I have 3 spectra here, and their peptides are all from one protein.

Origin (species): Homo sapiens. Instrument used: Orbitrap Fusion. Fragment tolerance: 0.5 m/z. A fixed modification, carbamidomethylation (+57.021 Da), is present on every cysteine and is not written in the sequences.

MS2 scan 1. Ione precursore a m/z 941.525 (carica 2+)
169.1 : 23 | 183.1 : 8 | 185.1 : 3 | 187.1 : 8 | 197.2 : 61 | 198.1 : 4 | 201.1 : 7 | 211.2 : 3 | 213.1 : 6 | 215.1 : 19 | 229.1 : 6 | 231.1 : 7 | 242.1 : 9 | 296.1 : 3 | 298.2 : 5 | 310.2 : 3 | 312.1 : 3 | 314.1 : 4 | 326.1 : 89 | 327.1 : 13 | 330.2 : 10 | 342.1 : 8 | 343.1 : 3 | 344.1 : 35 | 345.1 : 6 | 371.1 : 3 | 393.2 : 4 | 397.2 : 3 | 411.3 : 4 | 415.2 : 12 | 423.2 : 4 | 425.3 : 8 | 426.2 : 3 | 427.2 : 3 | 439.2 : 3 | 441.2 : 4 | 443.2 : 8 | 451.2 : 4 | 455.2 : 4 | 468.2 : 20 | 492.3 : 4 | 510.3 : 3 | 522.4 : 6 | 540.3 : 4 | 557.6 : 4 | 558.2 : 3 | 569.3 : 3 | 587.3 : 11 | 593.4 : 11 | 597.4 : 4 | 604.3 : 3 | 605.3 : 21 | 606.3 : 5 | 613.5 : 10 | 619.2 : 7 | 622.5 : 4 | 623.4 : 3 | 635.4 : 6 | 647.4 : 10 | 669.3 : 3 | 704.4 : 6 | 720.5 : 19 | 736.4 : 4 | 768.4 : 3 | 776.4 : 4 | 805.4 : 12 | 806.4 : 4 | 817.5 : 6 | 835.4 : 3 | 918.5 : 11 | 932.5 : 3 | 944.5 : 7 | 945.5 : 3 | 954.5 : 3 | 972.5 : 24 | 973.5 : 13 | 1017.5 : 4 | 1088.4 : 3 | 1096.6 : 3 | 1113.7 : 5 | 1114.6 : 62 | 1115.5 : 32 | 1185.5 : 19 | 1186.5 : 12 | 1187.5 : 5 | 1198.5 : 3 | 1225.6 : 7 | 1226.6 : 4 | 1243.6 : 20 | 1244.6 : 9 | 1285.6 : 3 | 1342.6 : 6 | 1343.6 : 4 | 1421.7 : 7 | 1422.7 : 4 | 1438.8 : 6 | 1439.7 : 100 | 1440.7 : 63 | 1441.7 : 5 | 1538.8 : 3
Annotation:
* 242.1 = y(2)
* 371.1 = y(3)
* 468.2 = y(4)
* 605.3 = y(5)
* 704.4 = y(6)
* 805.4 = y(7)
* 918.5 = y(8)
* 1017.5 = y(9)
* 1114.6 = y(10)
* 1243.6 = y(11)
* 1342.6 = y(12)
* 1439.7 = y(13)
* 720.5 = y(13) 2+
* 1538.8 = y(14)
* 215.1 = b(2)
* 344.1 = b(3)
* 443.2 = b(4)
* 540.3 = b(5)
* 768.4 = b(7)
* 451.2 = y(4)-NH3
* 587.3 = y(5)-H2O
* 1096.6 = y(10)-H2O
* 1225.6 = y(11)-H2O
* 613.5 = y(11)-H2O 2+
* 1421.7 = y(13)-H2O
* 197.2 = b(2)-H2O
* 326.1 = b(3)-H2O
* 425.3 = b(4)-H2O
* 522.4 = b(5)-H2O
* 187.1 = a(2)
* 415.2 = a(4)
* 932.5 = p-H2O 2+
* 426.2 = b(4)-H2O 13C
* 606.3 = y(5) 13C
* 806.4 = y(7) 13C
* 1115.5 = y(10) 13C
* 1244.6 = y(11) 13C
* 1343.6 = y(12) 13C
* 1440.7 = y(13) 13C
Interpretation: LTEVPVEPVLTVHPESK[Label:13C(6)15N(2)]
Confidence in the match: confident

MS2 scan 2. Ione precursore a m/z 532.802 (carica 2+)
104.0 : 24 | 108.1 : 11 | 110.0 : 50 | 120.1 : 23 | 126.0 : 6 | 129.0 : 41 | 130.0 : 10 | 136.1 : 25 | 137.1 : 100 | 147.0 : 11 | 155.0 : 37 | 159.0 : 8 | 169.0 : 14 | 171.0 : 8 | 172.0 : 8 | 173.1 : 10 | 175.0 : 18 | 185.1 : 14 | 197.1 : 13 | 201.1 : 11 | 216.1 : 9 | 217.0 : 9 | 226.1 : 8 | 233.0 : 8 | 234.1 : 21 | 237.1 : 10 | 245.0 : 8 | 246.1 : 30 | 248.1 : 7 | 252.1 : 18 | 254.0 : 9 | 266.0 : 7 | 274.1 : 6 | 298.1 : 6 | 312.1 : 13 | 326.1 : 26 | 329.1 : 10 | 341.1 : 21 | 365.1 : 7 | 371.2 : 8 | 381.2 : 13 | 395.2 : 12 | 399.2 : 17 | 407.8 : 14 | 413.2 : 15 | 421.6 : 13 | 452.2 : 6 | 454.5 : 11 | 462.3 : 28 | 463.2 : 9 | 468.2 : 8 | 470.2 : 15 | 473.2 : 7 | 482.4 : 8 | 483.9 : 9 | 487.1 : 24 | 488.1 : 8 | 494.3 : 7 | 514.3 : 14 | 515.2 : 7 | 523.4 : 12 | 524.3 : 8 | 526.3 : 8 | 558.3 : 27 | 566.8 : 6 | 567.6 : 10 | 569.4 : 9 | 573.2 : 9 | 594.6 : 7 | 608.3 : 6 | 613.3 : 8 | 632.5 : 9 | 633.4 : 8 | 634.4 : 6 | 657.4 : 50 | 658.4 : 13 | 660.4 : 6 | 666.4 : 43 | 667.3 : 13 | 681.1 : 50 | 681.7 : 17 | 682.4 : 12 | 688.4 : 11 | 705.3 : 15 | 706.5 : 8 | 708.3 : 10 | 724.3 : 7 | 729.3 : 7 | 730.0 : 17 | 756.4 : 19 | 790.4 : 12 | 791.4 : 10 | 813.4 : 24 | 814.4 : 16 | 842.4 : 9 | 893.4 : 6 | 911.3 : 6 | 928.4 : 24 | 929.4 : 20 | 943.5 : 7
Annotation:
* 155.0 = y(1)
* 254.0 = y(2)
* 341.1 = y(3)
* 470.2 = y(4)
* 569.4 = y(5)
* 666.4 = y(6)
* 813.4 = y(7)
* 928.4 = y(8)
* 252.1 = b(2)
* 399.2 = b(3)
* 724.3 = b(6)
* 137.1 = y(1)-H2O
* 237.1 = y(2)-NH3
* 452.2 = y(4)-H2O
* 234.1 = b(2)-H2O
* 381.2 = b(3)-H2O
* 893.4 = b(8)-NH3
* 371.2 = a(3)
* 120.1 = imm F
* 667.3 = y(6) 13C
* 814.4 = y(7) 13C
Interpretation: K[Label:13C(6)15N(2)]DFPVESVK[Label:13C(6)15N(2)]
Confidence in the match: confident

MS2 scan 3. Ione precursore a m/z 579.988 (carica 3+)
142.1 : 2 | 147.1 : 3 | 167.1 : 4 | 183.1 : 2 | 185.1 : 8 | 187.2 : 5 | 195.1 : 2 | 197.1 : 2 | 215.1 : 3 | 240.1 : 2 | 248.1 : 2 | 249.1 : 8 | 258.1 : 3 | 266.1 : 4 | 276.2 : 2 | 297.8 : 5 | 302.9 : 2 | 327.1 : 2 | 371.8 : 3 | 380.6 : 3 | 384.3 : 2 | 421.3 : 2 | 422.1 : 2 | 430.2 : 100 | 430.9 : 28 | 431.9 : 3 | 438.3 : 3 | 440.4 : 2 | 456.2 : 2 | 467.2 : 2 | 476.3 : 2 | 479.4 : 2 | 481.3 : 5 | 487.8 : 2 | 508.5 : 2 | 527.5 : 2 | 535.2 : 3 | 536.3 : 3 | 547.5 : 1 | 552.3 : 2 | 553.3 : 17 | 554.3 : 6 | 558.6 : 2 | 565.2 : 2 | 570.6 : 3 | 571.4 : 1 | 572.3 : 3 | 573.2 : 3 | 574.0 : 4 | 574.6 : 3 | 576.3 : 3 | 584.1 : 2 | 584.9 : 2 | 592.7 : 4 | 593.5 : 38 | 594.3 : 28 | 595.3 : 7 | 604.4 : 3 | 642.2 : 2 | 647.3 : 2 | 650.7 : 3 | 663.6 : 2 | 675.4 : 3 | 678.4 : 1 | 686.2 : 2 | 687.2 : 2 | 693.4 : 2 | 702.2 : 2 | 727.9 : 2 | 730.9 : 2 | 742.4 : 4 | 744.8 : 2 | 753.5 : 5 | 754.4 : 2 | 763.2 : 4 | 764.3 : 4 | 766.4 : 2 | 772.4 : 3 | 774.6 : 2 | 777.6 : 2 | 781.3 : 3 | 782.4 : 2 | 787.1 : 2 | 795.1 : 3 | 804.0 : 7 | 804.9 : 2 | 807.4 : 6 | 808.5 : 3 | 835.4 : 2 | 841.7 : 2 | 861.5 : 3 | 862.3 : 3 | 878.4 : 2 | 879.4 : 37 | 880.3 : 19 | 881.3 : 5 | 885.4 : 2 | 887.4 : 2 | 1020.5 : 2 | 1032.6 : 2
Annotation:
* 185.1 = y(1)
* 249.1 = y(4) 2+
* 594.3 = y(5)
* 430.2 = y(7) 2+
* 593.5 = y(10) 2+
* 215.1 = b(2)
* 438.3 = b(4)
* 553.3 = b(5)
* 879.4 = b(8)
* 167.1 = y(1)-H2O
* 535.2 = b(5)-H2O
* 187.2 = a(2)
* 554.3 = b(5) 13C
* 595.3 = y(5) 13C
* 880.3 = b(8) 13C
Interpretation: LTGR[Label:13C(6)15N(4)]DPNDVR[Label:13C(6)15N(4)]PIQAR[Label:13C(6)15N(4)]
Confidence in the match: confident

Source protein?
Pinin (PNN, Q9H307).

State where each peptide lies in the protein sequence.
LTGRDPNDVRPIQAR (29-43), KDFPVESVK (528-536), LTEVPVEPVLTVHPESK (537-553).

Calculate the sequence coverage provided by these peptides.
Sequence coverage is 6% (41 of 717 residues).